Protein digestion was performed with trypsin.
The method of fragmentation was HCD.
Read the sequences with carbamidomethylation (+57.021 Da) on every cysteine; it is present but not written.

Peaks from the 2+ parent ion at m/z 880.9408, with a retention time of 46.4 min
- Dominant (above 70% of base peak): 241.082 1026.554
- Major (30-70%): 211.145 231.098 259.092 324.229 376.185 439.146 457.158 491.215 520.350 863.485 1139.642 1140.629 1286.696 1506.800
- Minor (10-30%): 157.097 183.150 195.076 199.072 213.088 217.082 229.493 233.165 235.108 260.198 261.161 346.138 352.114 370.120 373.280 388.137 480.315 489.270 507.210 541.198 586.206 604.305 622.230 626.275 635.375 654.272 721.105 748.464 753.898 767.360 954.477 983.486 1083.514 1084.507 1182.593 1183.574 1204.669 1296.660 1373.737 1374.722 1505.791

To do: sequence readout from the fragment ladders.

With a charge of 2+, the precursor at m/z 880.9408 amounts to 1759.867 Da as a neutral molecule.

The y ions, taken from the C-terminus, build up from water plus a proton (19.018):
y2 260.198: +241.180 = a gap that fits K + L/I (order open)
y3 373.280: +113.082 = L/I
y4 520.350: +147.070 = F
y5 635.375: +115.025 = D
y6 748.464: +113.089 = L/I
y7 863.485: +115.021 = D
y8 1026.554: +163.069 = Y
y9 1139.642: +113.088 = L/I
y10 1286.696: +147.054 = F
y11 1373.737: +87.041 = S
Subtracting the last y ion from MH+: 387.14 = residues left unassigned

Here is the b series, read from the N-terminus and starting from a proton (1.007):
b2 259.092: +258.085 = a gap consistent with E + E
b3 388.137: +129.045 = E
b5 622.230: +234.093 = a gap that fits A + Y, or F + S, or H + P (order open)

Result: (258.085 Da)ESFLYDLDFL(241.180 Da), incomplete where a mass is shown. Read L as L or I.

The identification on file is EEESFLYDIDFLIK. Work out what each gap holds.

258.085: EE, 258.085 by calculation
241.180: IK, 241.179 by calculation
Peptide mass: 1759.856 Da (calculated).

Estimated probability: 99%
Matched peaks:
* 260.198 = y2 +IK
* 373.280 = y3 +L
* 520.350 = y4 +F
* 635.375 = y5 +D
* 748.464 = y6 +I
* 863.485 = y7 +D
* 1026.554 = y8 +Y
* 1139.642 = y9 +L
* 1286.696 = y10 +F
* 1373.737 = y11 +S
* 259.092 = b2 +EE
* 388.137 = b3 +E
* 622.230 = b5 +SF
* 241.082 = b2-H2O
* 370.120 = b3-H2O
* 457.158 = b4-H2O
* 231.098 = a2
* 199.072 = int ES-H2O
* 217.082 = int ES
* 233.165 = int FL-CO
* 235.108 = int SF
* 261.161 = int FL
* 376.185 = int IDF
* 489.270 = int IDFL
* 491.215 = int DIDF
* 507.210 = int YDID